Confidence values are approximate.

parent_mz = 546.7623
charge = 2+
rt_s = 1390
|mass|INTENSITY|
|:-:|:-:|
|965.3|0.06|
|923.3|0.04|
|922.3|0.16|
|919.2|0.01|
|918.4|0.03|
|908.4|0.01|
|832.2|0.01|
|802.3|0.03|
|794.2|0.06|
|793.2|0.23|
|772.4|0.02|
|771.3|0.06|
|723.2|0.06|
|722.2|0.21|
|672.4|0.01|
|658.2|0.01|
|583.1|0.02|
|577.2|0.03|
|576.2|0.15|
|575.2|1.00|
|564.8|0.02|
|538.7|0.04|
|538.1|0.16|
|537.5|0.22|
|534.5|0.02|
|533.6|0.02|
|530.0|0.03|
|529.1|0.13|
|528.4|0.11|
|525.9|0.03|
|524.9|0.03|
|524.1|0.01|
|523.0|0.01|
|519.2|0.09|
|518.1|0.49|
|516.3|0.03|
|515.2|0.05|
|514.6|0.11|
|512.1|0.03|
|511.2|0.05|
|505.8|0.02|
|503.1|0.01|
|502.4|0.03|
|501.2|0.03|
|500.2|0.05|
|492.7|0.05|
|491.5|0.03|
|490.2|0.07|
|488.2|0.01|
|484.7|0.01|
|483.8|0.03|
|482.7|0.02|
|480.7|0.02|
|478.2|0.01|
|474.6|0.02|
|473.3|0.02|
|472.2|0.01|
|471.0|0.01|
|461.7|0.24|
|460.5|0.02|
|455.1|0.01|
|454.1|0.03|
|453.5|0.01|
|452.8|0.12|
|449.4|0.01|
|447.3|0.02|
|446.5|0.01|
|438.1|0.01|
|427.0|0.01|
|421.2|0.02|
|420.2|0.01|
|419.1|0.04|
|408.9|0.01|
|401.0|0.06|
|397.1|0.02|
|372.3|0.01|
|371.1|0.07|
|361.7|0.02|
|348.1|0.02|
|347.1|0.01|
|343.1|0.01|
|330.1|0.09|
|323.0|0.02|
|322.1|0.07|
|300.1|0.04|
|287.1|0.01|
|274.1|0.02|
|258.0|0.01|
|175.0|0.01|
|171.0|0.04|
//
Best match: AVEAM[Oxidation]PGVM[Oxidation]R (99%)
Modified residues: oxidation on M5 and oxidation on M9; Elemental formula: C44H77N13O15S2; Precursor error: -0.3 ppm; Cleavages seen: 8 of 9; Source protein: Delta-aminolevulinic acid dehydratase (hemB, P0ACB2); Protein positions: 46-55; Protein's organism: Escherichia coli; Order not shown by the fragments: P6-G7
Annotated peaks: 171.0 = b2; 300.1 = b3; 322.1 = y2; 371.1 = b4; 372.3 = b4 isotope; 421.2 = y3; 452.8 = y8-18^2+; 461.7 = y8^2+; 490.2 = a5; 500.2 = b5-18; 511.2 = y9^2+; 518.1 = b5; 519.2 = b5 isotope; 537.5 = precursor-18^2+; 575.2 = y5; 576.2 = y5 isotope; 722.2 = y6; 723.2 = y6 isotope; 771.3 = b8; 772.4 = b8 isotope; 793.2 = y7; 794.2 = y7 isotope; 918.4 = b9; 919.2 = b9 isotope; 922.3 = y8; 923.3 = y8 isotope

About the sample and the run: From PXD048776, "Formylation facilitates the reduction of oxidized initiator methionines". This sample is of Escherichia coli origin. Sample conditions: method: C18 nanoLC, Orbitrap Fusion Lumos, positive mode, DDA CID. Protease used: trypsin. Fragmentation by CID. Fragments were measured at unit resolution, so match them within 0.5 m/z.